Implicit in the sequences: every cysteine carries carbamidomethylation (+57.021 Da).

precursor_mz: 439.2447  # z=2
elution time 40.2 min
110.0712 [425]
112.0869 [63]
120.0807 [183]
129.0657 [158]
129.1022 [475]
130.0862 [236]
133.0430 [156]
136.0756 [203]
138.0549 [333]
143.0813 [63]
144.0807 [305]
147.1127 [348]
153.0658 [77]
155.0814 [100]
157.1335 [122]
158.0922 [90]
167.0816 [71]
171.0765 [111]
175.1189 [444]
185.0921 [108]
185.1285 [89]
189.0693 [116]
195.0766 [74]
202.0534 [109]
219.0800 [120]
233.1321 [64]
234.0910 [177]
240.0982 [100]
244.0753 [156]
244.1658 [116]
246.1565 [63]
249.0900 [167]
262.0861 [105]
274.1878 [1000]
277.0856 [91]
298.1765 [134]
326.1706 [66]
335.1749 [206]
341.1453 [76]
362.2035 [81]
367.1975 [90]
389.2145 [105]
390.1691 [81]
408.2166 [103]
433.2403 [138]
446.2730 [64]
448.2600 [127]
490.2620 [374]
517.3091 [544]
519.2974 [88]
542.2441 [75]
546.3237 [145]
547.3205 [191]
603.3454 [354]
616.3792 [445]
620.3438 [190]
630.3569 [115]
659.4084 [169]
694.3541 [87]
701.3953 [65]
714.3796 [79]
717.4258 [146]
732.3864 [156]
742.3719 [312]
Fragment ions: 129.10 is y1-H2O, 147.11 is y1, 130.09 is y1-NH3, 659.41 is y7, 546.32 is y6, 433.24 is y5, 219.08 is b2, 155.08 is b2-CH4SO, 362.20 is y4
Likeliest peptide: AM[Oxidation]IIAAGSK [0.90]
Molecular formula: C37H68N10O12S | Calculated monoisotopic mass: 876.4739 Da | Matched intensity: 16% | Cleavages seen: 5 of 8 | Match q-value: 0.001 | From protein: Thioredoxin reductase (trxB, A0A857DGQ2) | Position in protein: 103-111 | Protein's organism: Dehalobacter restrictus | Precursor neutral mass: 876.475 Da

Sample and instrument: This sample is of Dehalobacter restrictus origin. The digest was prepared with trypsin. Run on Orbitrap Exploris 480, fragmented with HCD.